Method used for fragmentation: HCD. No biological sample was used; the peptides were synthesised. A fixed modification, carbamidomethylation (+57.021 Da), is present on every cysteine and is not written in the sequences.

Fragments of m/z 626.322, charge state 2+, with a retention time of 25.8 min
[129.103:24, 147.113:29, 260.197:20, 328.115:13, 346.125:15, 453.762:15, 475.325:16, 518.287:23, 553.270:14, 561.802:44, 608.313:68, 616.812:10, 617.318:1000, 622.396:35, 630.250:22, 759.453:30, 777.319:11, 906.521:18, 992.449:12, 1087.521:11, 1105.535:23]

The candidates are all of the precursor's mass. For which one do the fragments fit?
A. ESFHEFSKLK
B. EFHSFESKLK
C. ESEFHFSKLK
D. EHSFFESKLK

C, that is, ESEFHFSKLK. Matching b and y ions: 11 for A, 8 for B, 15 for C and 8 for D.

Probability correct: 0.99
Peak identities:
147.113 y1
260.197 y2
475.325 y4
622.396 y5
759.453 y6
906.521 y7
453.762 y7++
518.287 y8++
561.802 y9++
346.125 b3
630.250 b5
777.319 b6
992.449 b8
1105.535 b9
553.270 b9++
129.103 y1-H2O
328.115 b3-H2O
1087.521 b9-H2O
617.318 prec-H2O++